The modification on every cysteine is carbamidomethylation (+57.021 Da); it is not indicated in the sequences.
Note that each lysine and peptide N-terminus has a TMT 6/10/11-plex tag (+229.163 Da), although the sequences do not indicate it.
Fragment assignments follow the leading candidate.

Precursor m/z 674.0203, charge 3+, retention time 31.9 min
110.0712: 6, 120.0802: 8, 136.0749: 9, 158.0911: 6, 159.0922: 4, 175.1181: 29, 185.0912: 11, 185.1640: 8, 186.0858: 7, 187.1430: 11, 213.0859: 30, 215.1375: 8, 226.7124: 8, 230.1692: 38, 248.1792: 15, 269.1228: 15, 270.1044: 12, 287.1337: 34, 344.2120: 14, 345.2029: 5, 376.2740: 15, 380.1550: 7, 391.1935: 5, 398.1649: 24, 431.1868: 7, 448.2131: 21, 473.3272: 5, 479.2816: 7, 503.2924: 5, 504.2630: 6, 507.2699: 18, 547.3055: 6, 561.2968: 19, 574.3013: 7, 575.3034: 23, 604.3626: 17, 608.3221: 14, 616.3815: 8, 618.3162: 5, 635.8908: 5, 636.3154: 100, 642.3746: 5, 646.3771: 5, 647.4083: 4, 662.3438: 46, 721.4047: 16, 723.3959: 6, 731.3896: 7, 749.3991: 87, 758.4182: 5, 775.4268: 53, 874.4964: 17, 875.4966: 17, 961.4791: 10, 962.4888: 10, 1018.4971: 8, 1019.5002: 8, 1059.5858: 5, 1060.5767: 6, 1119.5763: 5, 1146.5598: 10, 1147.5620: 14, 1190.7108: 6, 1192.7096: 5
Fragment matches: 175.1181 (y1), 391.1935 (y3), 448.2131 (y4), 561.2968 (y5), 662.3438 (y6), 775.4268 (y7), 874.4964 (y8), 344.2120 (b1), 507.2699 (b2), 636.3154 (b3), 749.3991 (b4), 961.4791 (b6), 1018.4971 (b7), 1146.5598 (b8), 158.0911 (y1-NH3), 287.1337 (y2-NH3), 431.1868 (y4-NH3), 731.3896 (b4-H2O), 479.2816 (a2), 608.3221 (a3), 721.4047 (a4), 185.0912 (internal PD-CO), 186.0858 (internal GQ), 187.1430 (internal IT-CO), 213.0859 (internal PD), 215.1375 (internal IT), 270.1044 (internal PDG), 398.1649 (internal PDGQ), 136.0749 (immonium Y), 230.1692 (intact tag), 875.4966 (y8 isotope), 962.4888 (b6 isotope), 1019.5002 (b7 isotope)
ID: NYELPDGQVITIGSER (prob. 99%)
PTMs: only the fixed ones; Elemental formula: C85[13C]4H143N22[15N]O30; Error: -4.2 ppm; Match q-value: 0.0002; Neutral mass: 2019.039 Da; Residues the ladder does not order: P5-D6, S14-E15

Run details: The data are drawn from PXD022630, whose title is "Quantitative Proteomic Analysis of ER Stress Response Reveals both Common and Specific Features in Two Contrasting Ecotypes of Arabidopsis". Biological source: Arabidopsis thaliana. Sample conditions: material: whole seedlings. Proteins were cut into peptides with trypsin. MS instrument: Q Exactive | fragmentation: HCD.